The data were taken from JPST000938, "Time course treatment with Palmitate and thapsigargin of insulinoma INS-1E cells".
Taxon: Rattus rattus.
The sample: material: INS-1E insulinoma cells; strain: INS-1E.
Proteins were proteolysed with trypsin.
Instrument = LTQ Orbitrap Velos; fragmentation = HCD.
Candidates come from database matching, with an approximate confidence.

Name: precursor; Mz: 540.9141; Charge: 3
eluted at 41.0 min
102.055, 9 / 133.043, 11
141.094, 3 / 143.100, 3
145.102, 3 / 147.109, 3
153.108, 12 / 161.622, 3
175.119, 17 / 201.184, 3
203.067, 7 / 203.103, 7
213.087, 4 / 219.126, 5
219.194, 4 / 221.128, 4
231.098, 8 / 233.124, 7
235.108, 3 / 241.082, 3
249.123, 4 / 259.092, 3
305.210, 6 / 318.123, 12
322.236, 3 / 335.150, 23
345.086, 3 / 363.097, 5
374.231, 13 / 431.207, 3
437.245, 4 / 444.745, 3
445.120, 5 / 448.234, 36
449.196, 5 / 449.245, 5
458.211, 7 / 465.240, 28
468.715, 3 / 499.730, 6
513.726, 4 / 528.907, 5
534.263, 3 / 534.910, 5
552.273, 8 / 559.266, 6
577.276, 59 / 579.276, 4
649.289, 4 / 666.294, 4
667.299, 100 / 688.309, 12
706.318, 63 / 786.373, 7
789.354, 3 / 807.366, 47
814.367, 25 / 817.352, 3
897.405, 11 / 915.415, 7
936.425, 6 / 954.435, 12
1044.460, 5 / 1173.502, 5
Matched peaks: {"y1 +R": 175.119, "y2 +C(+57.02)": 335.150, "y3 +I": 448.234, "y4 +E": 577.276, "y5 +E": 706.318, "y6 +T": 807.366, "y7 +F": 954.435, "b1 +(+304.21)-C(+57.02)": 465.240, "b2 +S": 552.273, "b3 +D": 667.299, "b4 +F": 814.367, "b5 +T": 915.415, "b6 +E": 1044.460, "b7 +E": 1173.502, "y2-NH3": 318.123, "y3-NH3": 431.207, "y4-H2O": 559.266, "y5-H2O": 688.309, "y6-H2O": 789.354, "y7-H2O": 936.425, "y7-H2O^2": 468.715, "b2-H2O": 534.263, "b3-H2O": 649.289, "b5-H2O": 897.405, "a1": 437.245, "a4": 786.373, "parent-H2O^3": 534.910, "int SD": 203.067, "int TE-CO": 203.103, "int TE-H2O": 213.087, "int FT-CO": 221.128, "int TE": 231.098, "int EE-H2O": 241.082, "int FT": 249.123, "int EE": 259.092, "imm(E)": 102.055, "imm(C(cam))": 133.043, "cleaved tag": 305.210, "y3 iso1": 449.245}
Putative IDs:
#1 (+304.21)-C(+57.02)SDFTEEIC(+57.02)R - 99%
Monoisotopic mass: 1619.7226 Da | Error: -1.3 ppm | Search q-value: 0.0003 | Source protein: Isocitrate dehydrogenase [NAD] subunit alpha, mitochondrial (Idh3a, Q99NA5) | Location: 351-360 | Observed mass: 1619.720 Da | Order taken from the database: none